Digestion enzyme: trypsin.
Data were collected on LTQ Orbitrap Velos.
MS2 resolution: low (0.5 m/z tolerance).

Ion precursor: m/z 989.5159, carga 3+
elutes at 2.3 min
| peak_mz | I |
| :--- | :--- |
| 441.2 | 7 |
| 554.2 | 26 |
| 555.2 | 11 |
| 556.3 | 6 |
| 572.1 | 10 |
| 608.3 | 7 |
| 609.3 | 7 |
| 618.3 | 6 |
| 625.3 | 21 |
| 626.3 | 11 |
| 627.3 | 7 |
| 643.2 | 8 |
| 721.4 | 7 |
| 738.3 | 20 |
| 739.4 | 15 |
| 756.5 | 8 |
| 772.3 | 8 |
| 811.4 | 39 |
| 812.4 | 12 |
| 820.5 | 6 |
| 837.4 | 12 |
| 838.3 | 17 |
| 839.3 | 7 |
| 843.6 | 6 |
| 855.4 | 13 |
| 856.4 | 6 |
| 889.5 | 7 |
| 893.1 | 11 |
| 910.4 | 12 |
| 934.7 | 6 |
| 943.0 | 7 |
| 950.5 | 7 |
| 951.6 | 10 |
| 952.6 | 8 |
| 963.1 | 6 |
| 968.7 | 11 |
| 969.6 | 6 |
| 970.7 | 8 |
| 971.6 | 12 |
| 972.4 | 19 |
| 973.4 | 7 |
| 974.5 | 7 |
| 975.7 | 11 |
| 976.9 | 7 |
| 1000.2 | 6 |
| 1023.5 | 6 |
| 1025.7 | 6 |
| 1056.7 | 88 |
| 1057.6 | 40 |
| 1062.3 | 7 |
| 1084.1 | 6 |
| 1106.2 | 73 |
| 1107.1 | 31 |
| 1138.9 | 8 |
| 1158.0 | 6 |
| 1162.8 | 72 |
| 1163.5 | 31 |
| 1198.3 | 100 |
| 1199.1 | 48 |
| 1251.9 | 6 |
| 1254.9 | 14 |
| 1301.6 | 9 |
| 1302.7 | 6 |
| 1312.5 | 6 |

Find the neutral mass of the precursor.
2965.526 Da. Working: subtract the proton mass 1.00728 from the m/z, then multiply by 3.

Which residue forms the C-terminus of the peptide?
Arginine, R.

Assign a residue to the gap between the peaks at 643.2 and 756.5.
A difference of 113.3 is observed; it matches leucine or isoleucine (L/I), residue mass 113.1.

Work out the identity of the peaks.
y7 811.4, y8 +V 910.4, y9 +I 1023.5, y11 +YD 1301.6, y15^2+ 893.1, y17^2+ +DV 1000.2, y18^2+ +L 1056.7, y19^2+ +V 1106.2, y20^2+ +L 1162.8, y21^2+ +A 1198.3, y22^2+ +L 1254.9, b5 572.1, b6 +A 643.2, b7 +L 756.5, b8 +V 855.4, b9 +L 968.7, b17^2+ 972.4, b4-18 441.2, b5-18 554.2, b6-18 625.3, b7-18 738.3, b8-18 837.4, b8-17 838.3, b9-18 950.5, b9-17 951.6, b6-18 M+1 626.3, y7 M+1 812.4, b8-17 M+1 839.3, b8 M+1 856.4, b9 M+1 969.6, y11 M+1 1302.7

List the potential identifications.
- ETNNLALVLDVEQILYDIVPSSHDLR - 99%

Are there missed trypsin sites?
Count: 0.

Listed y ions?
y7, y8, y9, y11, y15, y17, y18, y19, y20, y21 and y22.